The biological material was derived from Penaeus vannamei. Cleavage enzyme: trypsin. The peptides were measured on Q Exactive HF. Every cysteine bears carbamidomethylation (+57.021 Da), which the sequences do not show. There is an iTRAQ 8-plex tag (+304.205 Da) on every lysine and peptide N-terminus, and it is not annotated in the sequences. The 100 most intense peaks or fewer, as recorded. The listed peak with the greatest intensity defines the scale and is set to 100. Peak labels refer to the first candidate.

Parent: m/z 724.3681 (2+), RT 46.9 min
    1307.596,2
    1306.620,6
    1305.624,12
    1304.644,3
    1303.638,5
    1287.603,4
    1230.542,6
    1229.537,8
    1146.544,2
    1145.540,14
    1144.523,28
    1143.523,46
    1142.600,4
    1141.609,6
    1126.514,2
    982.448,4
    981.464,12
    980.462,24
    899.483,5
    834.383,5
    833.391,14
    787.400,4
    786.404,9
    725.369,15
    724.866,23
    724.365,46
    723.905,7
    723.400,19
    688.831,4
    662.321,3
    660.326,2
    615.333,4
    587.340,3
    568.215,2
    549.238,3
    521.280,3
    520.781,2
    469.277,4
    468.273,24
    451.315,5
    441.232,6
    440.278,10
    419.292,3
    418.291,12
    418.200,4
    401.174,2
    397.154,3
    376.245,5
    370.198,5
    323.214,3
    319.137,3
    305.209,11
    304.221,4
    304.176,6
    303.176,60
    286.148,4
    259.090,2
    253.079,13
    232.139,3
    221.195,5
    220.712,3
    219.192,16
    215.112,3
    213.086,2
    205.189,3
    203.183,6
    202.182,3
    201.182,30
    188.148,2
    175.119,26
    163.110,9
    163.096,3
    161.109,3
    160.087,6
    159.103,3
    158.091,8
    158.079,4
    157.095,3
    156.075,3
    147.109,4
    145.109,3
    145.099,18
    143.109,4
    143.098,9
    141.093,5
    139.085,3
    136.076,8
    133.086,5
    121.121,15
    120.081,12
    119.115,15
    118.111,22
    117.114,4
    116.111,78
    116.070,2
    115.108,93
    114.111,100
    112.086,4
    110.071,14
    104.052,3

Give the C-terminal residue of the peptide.
The residue is arginine (R).

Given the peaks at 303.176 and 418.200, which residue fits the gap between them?
The gap amounts to 115.024; the matching residue is aspartate (D) at residue mass 115.027.

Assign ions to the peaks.
y1 +R at 175.119, y2 +G at 232.139, y3 +A at 303.176, y4 +D at 418.200, y5 +M at 549.238, y6 +L at 662.321, y8 +GN at 833.391, y9 +F at 980.462, b1 +Y at 468.273, b2 +F at 615.333, b4 +GN at 786.404, b5 +L at 899.483, y1-NH3 at 158.091, y2-NH3 at 215.112, y3-NH3 at 286.148, y4-NH3 at 401.174, a1 at 440.278, a2 at 587.340, precursor(2+) at 724.365, int(FGN) at 319.137, M immonium at 104.052, R-NH3 immonium at 112.086, Y immonium at 136.076, whole tag at 305.209, reporter ion at 114.111, reporter ion at 115.108, reporter ion at 116.111, reporter ion at 117.114, reporter ion at 118.111, reporter ion at 119.115, reporter ion at 121.121, b1 M+1 at 469.277, precursor(2+) M+1 at 724.866, precursor(2+) M+2 at 725.369, y9 M+1 at 981.464

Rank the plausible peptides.
YFGNLMDAGR - 99%

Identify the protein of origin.
phosphoglucomutase (alpha-D-glucose-1,6-bisphosphate-dependent) (C7M84_007703, A0A3R7N0A1), residues 548 to 557 (not unique: other genes encoding it, 1).

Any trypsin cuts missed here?
There are none.

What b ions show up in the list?
b1, b2, b4 and b5.